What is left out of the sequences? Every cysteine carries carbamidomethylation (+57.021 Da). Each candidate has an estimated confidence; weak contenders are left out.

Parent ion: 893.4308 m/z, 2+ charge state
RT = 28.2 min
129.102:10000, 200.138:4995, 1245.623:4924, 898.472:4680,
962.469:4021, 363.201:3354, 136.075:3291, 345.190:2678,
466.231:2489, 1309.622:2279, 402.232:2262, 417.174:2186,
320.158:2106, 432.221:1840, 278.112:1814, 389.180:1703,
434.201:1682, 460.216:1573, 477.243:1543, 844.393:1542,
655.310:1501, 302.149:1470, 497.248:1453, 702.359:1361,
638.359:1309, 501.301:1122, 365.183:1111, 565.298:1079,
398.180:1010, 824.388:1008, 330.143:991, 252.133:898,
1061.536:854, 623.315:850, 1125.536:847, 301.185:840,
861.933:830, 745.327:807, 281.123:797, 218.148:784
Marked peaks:
  129.10 y1-H2O
  200.14 b2
  1245.62 y11-CH4SO
  898.47 y8-CH4SO
  962.47 y8
  363.20 b3
  136.08 imm. Y
  345.19 b3-H2O
  466.23 y4
  1309.62 y11
  402.23 y4-CH4SO
  278.11 int(YN)
  460.22 b4-NH3
  477.24 b4
  655.31 y11++
  497.25 int(PYHV)
  702.36 y6
  638.36 y6-CH4SO
  501.30 y5-CH4SO
  365.18 y3
  565.30 y5
  398.18 int(PYH)
  824.39 b7
  1061.54 y9-CH4SO
  623.32 y11-CH4SO++
  1125.54 y9
  301.19 y3-CH4SO
  745.33 int(PSYPYH)
  218.15 y2
Candidate sequences: {"AKYNPSYPYHVTM(+15.99)AK": "99%"}
Calculated monoisotopic mass: 1784.8556 Da
Precursor neutral mass: 1784.847 Da
Order taken from the database: A1-K2, P5-S6, P8-Y9, A14-K15

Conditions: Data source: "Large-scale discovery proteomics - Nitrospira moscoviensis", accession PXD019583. The sample under study is from Nitrospira moscoviensis. Sample conditions: run type: fraction series; strain: M-1; genome: NZ_CP011801.1; material: cells; medium: NOB mineral salts medium with nitrite; setting: membrane bioreactor, steady state; extract: soluble protein fraction, high pH reversed-phase fractionated; fraction: high pH fraction 4. For digestion, trypsin was used. Recorded on Q Exactive.